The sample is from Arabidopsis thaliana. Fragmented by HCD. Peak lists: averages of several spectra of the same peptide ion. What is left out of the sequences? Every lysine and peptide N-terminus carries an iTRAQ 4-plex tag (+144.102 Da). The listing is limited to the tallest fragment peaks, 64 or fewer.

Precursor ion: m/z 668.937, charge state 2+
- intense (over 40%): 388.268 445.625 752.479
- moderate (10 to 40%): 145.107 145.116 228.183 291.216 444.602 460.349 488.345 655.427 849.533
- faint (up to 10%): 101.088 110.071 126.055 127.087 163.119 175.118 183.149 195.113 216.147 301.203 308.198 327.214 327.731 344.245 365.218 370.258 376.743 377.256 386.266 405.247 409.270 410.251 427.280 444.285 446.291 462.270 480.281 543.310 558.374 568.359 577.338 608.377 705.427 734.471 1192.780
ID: AKPPPIGPK - 0.99
PTMs: only the fixed ones
Elemental formula: C55[13C]9H109N14[15N]3O13
Bonds covered: 7 of 8
From protein: Photosystem I reaction center subunit IV B, chloroplastic (PSAE2, Q9S714)
Residues: 77-85
Residues whose order the peaks leave open: I6-G7
Ions assigned: {"752.479": "y6", "388.268": "y2", "291.216": "y1", "655.427": "y5", "849.533": "y7", "145.107": "tag ion", "488.345": "b2", "460.349": "a2", "370.258": "y2-18", "558.374": "y4", "376.743": "y6^2+", "462.270": "PPPIG internal", "405.247": "PPPI internal", "195.113": "PP internal", "365.218": "PPIG internal", "427.280": "y3-18", "216.147": "b1", "308.198": "PPI internal"}